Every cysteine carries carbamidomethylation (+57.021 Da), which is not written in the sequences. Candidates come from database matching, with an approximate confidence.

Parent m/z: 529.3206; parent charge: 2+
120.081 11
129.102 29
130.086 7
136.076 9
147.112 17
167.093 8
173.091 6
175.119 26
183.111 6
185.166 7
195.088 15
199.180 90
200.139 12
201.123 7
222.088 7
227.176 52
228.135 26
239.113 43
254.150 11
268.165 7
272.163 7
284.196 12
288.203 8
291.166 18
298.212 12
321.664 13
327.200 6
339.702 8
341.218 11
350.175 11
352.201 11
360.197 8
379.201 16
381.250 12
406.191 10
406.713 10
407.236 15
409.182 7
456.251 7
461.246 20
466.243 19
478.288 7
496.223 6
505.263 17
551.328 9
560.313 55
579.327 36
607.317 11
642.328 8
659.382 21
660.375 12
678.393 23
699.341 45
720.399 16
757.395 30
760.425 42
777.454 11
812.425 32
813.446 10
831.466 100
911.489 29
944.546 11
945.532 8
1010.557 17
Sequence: LLATVVTGQR
Reliability: 0.99
PTMs: none; Cleavages seen: 8 of 9; Observed mass: 1056.627 Da; Order not shown by the fragments: G8-Q9
Ions assigned: {"175.119": "y1", "199.180": "a2", "227.176": "b2", "298.212": "b3", "360.197": "y3", "381.250": "b4-18", "407.236": "y8-18(2+)", "461.246": "y4", "560.313": "y5", "659.382": "y6", "760.425": "y7", "813.446": "y8-18", "831.466": "y8", "944.546": "y9"}

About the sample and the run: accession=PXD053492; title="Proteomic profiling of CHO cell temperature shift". Derived from Cricetulus griseus. Proteins were subjected to digestion with trypsin. Instrument: Orbitrap Eclipse (fragmentation by HCD).